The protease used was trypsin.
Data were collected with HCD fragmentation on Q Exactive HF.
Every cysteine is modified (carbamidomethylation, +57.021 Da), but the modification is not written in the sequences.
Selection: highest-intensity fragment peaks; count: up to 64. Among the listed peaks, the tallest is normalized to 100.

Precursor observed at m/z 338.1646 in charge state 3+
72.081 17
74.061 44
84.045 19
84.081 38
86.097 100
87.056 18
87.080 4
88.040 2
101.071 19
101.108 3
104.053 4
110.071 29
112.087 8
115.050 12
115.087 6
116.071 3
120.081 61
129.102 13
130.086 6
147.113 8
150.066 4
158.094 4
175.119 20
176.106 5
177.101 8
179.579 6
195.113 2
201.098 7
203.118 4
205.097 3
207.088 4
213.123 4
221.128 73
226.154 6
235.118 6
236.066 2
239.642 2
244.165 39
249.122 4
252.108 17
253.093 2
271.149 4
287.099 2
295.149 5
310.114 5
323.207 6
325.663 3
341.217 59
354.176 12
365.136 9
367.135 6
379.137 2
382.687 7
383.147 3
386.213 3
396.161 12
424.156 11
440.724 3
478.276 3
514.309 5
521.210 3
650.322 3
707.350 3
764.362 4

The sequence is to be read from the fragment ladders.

The precursor is at m/z 338.1646, its charge is 3+, and its neutral mass is 1011.472 Da.

y fragments, read from the C-terminus, starting with one water and one proton (19.018):
y1 147.113: +128.095 = K
y2 244.165: +97.052 = P
y3 341.217: +97.052 = P
y4 478.276: +137.059 = H
y6 650.322: +172.046 = a gap that fits D + G (order open)
y7 707.350: +57.028 = G
y8 764.362: +57.012 = G
Between the last y ion and the whole peptide (MH+): 248.12 = a gap that fits F + T (order open)

From these steps alone: {248.12}GG{172.046}HPPK.

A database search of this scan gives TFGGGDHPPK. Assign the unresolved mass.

- TF: calculated 248.116, observed 248.12
- GD: calculated 172.048, observed 172.046
The peptide's calculated mass is 1011.477 Da.

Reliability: near certain, 99%
Fragment annotation:
| m/z | ion |
|---|---|
| 74.061 | y1²⁺ |
| 84.081 | immonium K-NH3 |
| 87.056 | GG-CO internal |
| 88.040 | immonium D |
| 101.108 | immonium K |
| 110.071 | immonium H |
| 115.050 | GG internal |
| 120.081 | immonium F |
| 129.102 | y1-H2O |
| 130.086 | y1-NH3 |
| 147.113 | y1 |
| 177.101 | FG-CO internal |
| 195.113 | PP internal |
| 205.097 | FG internal |
| 221.128 | a2 |
| 226.154 | y2-H2O |
| 235.118 | HP internal |
| 239.642 | y4²⁺ |
| 244.165 | y2 |
| 249.122 | b2 |
| 253.093 | DH internal |
| 287.099 | GGGD internal |
| 310.114 | GDH internal |
| 323.207 | y3-H2O |
| 325.663 | y6²⁺ |
| 341.217 | y3 |
| 354.176 | y7²⁺ |
| 367.135 | GGDH internal |
| 382.687 | y8²⁺ |
| 478.276 | y4 |
| 650.322 | y6 |
| 707.350 | y7 |
| 764.362 | y8 |